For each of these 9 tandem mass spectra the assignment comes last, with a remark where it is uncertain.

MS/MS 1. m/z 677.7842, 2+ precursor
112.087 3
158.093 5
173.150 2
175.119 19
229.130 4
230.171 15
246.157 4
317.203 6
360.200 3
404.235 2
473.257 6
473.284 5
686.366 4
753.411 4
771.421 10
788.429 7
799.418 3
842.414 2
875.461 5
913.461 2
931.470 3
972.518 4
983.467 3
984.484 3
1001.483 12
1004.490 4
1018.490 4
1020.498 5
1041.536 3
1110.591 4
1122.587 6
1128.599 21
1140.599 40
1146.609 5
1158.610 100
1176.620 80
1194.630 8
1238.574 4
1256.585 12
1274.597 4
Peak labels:
175.119	y1
246.157	y2
360.200	y3
473.284	y4
317.203	b1
404.235	b2
158.093	y1-NH3
229.130	y2-NH3
686.366	y7-H3PO4
473.257	b3-H3PO4
112.087	imm(R-NH3)
230.171	intact tag
Rank 1: (+229.16)-SSS(+79.97)S(+79.97)GSLNAR
Estimated confidence: 45%
Also possible: (+229.16)-SSS(+79.97)SGS(+79.97)LNAR [40%]
These differ only in where the modification sits.

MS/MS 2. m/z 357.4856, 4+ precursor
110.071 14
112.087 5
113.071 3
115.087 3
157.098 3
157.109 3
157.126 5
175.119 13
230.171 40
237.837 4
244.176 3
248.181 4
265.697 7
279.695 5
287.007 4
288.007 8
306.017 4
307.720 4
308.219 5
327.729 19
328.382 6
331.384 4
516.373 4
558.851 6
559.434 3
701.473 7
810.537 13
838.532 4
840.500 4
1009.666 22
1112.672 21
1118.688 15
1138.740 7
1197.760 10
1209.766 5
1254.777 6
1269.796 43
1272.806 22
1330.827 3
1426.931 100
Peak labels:
175.119	y1
840.500	y6
701.473	b3
838.532	b4
157.109	y1-H2O
559.434	a1
810.537	a4
110.071	imm(H)
112.087	imm(R-NH3)
230.171	intact tag
Rank 1: (+229.16)-K(+229.16)GGHK(+229.16)GR
Estimated confidence: 90%

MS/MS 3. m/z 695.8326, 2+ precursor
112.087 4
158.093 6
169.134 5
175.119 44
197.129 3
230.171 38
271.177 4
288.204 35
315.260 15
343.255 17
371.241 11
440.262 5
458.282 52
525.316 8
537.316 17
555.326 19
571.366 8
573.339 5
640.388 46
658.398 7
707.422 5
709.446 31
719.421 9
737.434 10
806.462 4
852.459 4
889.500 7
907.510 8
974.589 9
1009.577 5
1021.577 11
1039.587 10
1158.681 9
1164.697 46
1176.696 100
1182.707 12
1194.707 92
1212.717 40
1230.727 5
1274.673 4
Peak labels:
175.119	y1
288.204	y2
343.255	b1
458.282	b2
571.366	b3
158.093	y1-NH3
271.177	y2-NH3
371.241	y3-H3PO4
555.326	y5-H3PO4
640.388	b4-H3PO4
737.434	b5-H3PO4
315.260	a1
112.087	imm(R-NH3)
230.171	intact tag
Rank 1: (+229.16)-IDIS(+79.97)PST(+79.97)LR
Estimated confidence: 80%
Also possible: (+229.16)-IDIS(+79.97)PS(+79.97)TLR [15%]
These differ only in where the modification sits.

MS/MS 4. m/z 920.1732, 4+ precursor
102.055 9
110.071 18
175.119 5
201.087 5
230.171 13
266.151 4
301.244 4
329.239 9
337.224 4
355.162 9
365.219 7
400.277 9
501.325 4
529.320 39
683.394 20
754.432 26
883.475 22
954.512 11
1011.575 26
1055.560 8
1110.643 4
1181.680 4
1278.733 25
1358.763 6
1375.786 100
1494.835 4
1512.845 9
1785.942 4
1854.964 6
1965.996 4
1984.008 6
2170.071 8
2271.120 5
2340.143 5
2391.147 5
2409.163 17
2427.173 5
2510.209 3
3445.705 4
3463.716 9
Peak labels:
175.119	y1
1011.575	y6
1110.643	y7
1181.680	y8
1278.733	y9
1375.786	y10
1512.845	y11
1785.942	y14
329.239	b1
400.277	b2
529.320	b3
683.394	b5
754.432	b6
883.475	b7
954.512	b8
1055.560	b9
1358.763	y10-NH3
1854.964	y15-H3PO4
1984.008	y16-H3PO4
2170.071	y18-H3PO4
2271.120	y19-H3PO4
301.244	a1
501.325	a3
201.087	internal AE
266.151	internal PPA
355.162	internal AEPG
365.219	internal PPAV
102.055	imm(E)
110.071	imm(H)
230.171	intact tag
Rank 1: (+229.16)-VAEPGAEATSS(+79.97)TGEES(+79.97)GSEHPPAVPMHNK(+229.16)R
Estimated confidence: 50%
Also possible: (+229.16)-VAEPGAEATS(+79.97)STGEES(+79.97)GSEHPPAVPMHNK(+229.16)R [30%]; (+229.16)-VAEPGAEATSST(+79.97)GEES(+79.97)GSEHPPAVPMHNK(+229.16)R [5%]
These differ only in where the modification sits.

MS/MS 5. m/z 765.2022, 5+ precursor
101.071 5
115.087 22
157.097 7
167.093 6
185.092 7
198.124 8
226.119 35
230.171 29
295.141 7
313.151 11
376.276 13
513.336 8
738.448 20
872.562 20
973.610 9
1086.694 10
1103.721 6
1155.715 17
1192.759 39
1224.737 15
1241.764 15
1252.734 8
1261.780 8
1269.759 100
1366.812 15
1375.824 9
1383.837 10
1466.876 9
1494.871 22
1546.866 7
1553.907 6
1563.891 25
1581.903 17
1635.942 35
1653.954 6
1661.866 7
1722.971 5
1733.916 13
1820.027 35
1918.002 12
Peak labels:
376.276	y1
513.336	y2
738.448	y4
1192.759	y6
1733.916	y10
1918.002	y12
872.562	b4
973.610	b5
1086.694	b6
1261.780	y7-H3PO4
1375.824	y8-H3PO4
1635.942	y10-H3PO4
1722.971	y11-H3PO4
1820.027	y12-H3PO4
1155.715	b7-H3PO4
1269.759	b8-H3PO4
1366.812	b9-H3PO4
1494.871	b10-H3PO4
1581.903	b11-H3PO4
1661.866	b11-H2O
157.097	internal SP-CO
185.092	internal SP
198.124	internal PQ-CO
226.119	internal PQ
295.141	internal PQS-H2O
313.151	internal PQS
101.071	imm(Q)
230.171	intact tag
Rank 1: (+229.16)-AVK(+229.16)DTLS(+79.97)NPQSPQPSPYNS(+79.97)PK(+229.16)PQHK(+229.16)
Estimated confidence: 85%
Also possible: (+229.16)-AVK(+229.16)DTLSNPQS(+79.97)PQPSPYNS(+79.97)PK(+229.16)PQHK(+229.16) [15%]
These differ only in where the modification sits.

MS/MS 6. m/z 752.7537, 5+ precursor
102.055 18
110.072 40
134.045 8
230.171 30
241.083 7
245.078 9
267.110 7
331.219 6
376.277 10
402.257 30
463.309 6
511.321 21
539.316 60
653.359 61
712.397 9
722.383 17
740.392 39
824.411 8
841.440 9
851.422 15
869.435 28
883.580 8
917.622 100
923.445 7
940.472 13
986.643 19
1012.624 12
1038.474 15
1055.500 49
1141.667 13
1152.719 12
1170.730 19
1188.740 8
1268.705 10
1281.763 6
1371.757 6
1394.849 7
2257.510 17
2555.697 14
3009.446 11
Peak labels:
376.277	y1
463.309	y2
917.622	y4
1268.705	y7
331.219	b1
402.257	b2
539.316	b3
653.359	b4
740.392	b5
869.435	b6
940.472	b7
1055.500	b8
986.643	y5-H3PO4
1170.730	y7-H3PO4
3009.446	y22-H3PO4
722.383	b5-H2O
851.422	b6-H2O
923.445	b7-NH3
1038.474	b8-NH3
511.321	a3
712.397	a5
841.440	a6
267.110	internal EH
102.055	imm(E)
110.072	imm(H)
230.171	intact tag
Rank 1: (+229.16)-TAHNSEADLEES(+79.97)FNEHELEPSS(+79.97)PK(+229.16)SK(+229.16)
Estimated confidence: 95%

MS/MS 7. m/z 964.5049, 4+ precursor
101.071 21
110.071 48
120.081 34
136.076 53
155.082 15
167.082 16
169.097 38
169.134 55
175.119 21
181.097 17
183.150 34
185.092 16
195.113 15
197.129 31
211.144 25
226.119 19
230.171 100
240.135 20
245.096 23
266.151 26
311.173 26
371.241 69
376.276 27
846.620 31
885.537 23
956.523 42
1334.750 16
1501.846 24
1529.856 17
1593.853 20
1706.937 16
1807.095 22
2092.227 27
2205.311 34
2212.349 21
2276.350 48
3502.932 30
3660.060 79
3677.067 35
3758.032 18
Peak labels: no assignments
Rank 1: unassigned

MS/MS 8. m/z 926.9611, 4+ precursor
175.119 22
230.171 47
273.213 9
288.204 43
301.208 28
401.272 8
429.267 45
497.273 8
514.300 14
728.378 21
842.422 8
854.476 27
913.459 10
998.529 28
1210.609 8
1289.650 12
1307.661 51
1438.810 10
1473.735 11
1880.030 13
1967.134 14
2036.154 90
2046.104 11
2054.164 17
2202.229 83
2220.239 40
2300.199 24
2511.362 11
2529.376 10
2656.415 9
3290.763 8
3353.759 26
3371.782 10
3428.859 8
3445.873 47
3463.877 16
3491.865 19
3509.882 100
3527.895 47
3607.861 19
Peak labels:
175.119	y1
288.204	y2
514.300	y4
854.476	y8
998.529	y10
1210.609	y12
1307.661	y13
301.208	b1
429.267	b2
728.378	b5
842.422	b6
913.459	b7
1438.810	b10
1967.134	b13
497.273	y4-NH3
1289.650	y13-H2O
1473.735	y15-H3PO4
2036.154	b14-H3PO4
2300.199	b16-H3PO4
273.213	a1
401.272	a2
230.171	intact tag
Rank 1: (+229.16)-AQPSDNAPAK(+229.16)GNK(+229.16)S(+79.97)PS(+79.97)PPDGSPAATPEIR
Estimated confidence: 99%

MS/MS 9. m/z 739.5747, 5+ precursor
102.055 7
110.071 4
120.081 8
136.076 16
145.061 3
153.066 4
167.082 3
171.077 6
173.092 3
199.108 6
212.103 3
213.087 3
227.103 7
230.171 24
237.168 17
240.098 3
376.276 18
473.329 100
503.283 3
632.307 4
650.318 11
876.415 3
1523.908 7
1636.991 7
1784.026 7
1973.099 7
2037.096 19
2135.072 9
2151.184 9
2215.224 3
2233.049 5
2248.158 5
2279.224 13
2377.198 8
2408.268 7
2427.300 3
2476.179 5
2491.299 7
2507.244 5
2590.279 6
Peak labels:
376.276	y1
473.329	y2
237.168	y2++
1523.908	b7
1636.991	b8
1784.026	b9
2233.049	b12
2135.072	b12-H3PO4
2248.158	b13-H3PO4
2377.198	b14-H3PO4
145.061	internal GS
173.092	internal TA
102.055	imm(E)
120.081	imm(F)
230.171	intact tag
Rank 1: (+229.16)-K(+229.16)SFSK(+229.16)EELM(+15.99)S(+79.97)S(+79.97)DLEETAGSTSIPK(+229.16)
Estimated confidence: 85%

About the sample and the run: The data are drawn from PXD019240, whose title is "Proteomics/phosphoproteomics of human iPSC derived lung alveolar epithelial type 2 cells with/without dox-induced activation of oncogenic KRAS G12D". Source species: Homo sapiens. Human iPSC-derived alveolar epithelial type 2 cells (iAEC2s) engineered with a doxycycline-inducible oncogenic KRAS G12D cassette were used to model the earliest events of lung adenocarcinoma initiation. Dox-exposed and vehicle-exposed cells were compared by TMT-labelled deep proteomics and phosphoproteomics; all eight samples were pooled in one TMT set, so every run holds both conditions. The sample was digested using trypsin. MS used: Q Exactive HF-X. Where isotope peaks gave a fragment's charge, it was converted to its singly charged m/z.